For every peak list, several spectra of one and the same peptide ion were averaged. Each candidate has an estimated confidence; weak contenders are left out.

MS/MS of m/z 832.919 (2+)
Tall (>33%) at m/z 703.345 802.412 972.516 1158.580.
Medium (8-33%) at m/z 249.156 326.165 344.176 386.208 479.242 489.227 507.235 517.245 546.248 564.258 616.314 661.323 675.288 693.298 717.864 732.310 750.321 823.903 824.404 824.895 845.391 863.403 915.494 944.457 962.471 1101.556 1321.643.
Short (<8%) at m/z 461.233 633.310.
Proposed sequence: ETLYGEGIVSVMRPN
Posterior probability: 0.99
Close rivals: -
Modified residues: none
Calculated mass: 1663.8240 Da
Annotation: y7 = 802.412, y6 = 703.345, y9 = 972.516, y11 = 1158.580, y4 = 517.245, b8 = 863.403, b6 = 693.298, y5 = 616.314, b3 = 344.176, b3-H2O = 326.165, y13^2 = 717.864, b6-H2O = 675.288, y3 = 386.208, b7 = 750.321, b9 = 962.471, b7-H2O = 732.310, y12^2 = 661.323, b8-H2O = 845.391, y8 = 915.494, b4 = 507.235, y10 = 1101.556, b4-H2O = 489.227, b5-H2O = 546.248, y12 = 1321.643, a4 = 479.242, prec-H2O^2 13C = 824.404, b5 = 564.258, b9-H2O = 944.457, prec-H2O^2 13C2 = 824.895, prec-H2O^2 = 823.903

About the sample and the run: Source species: Zea mays. Fragmentation technique: CID.